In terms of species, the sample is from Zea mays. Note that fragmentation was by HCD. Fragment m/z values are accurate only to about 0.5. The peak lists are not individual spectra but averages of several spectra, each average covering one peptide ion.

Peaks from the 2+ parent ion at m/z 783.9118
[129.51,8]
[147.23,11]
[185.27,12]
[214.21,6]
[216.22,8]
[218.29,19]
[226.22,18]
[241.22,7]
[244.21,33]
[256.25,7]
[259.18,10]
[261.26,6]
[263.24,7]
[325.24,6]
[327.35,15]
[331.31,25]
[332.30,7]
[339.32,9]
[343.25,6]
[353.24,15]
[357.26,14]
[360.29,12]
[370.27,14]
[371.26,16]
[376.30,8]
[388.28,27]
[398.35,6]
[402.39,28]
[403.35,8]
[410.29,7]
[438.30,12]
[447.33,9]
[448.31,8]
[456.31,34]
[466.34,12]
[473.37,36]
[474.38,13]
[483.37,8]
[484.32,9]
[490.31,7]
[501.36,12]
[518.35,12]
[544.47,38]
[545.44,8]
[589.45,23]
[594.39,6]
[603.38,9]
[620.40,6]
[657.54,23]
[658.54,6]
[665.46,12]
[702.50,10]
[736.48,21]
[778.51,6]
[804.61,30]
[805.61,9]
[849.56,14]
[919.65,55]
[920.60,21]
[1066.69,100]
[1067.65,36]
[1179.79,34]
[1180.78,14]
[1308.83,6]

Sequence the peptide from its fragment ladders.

Precursor: m/z 783.9118; charge: 2+; neutral mass: 1565.809 Da.

Series: y; read from: C-terminus; start: water plus a proton (19.018):
y1 147.23: +128.21 = K/Q
y2 218.29: +71.06 = A
y3 331.31: +113.02 = L/I
y4 402.39: +71.08 = A
y5 473.37: +70.98 = A
y6 544.47: +71.10 = A
y7 657.54: +113.07 = L/I
y8 804.61: +147.07 = F
y9 919.65: +115.04 = D
y10 1066.69: +147.04 = F
y11 1179.79: +113.10 = L/I
y12 1308.83: +129.04 = E
From the final y ion to the full peptide (MH+): 257.99 = a gap consistent with E + E

The b ions, taken from the N-terminus, build up from a proton (1.007):
b? 259.18: +258.17 = a gap consistent with E + E
b? 388.28: +129.10 = E
b? 501.36: +113.08 = L/I

These steps get as far as <gap 258.17>ELFDFLAAALA(K/Q), leaving the gaps open. Any L could be I.

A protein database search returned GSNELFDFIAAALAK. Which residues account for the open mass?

GSN weighs 258.096, for the gap of 258.17.
Whole peptide: calculated 1565.809 Da, measured 1565.809.

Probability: 99%
Interpreted peaks:
147.23: y1
218.29: y2
241.22: b3-H2O
259.18: b3
331.31: y3
360.29: a4
370.27: b4-H2O
371.26: b4-NH3
388.28: b4
402.39: y4
403.35: y4 M+1
473.37: y5
474.38: y5 M+1
483.37: b5-H2O
484.32: b5-NH3
501.36: b5
544.47: y6
545.44: y6 M+1
620.40: a6
657.54: y7
658.54: y7 M+1
804.61: y8
805.61: y8 M+1
919.65: y9
920.60: y9 M+1
1066.69: y10
1067.65: y10 M+1
1179.79: y11
1180.78: y11 M+1
1308.83: y12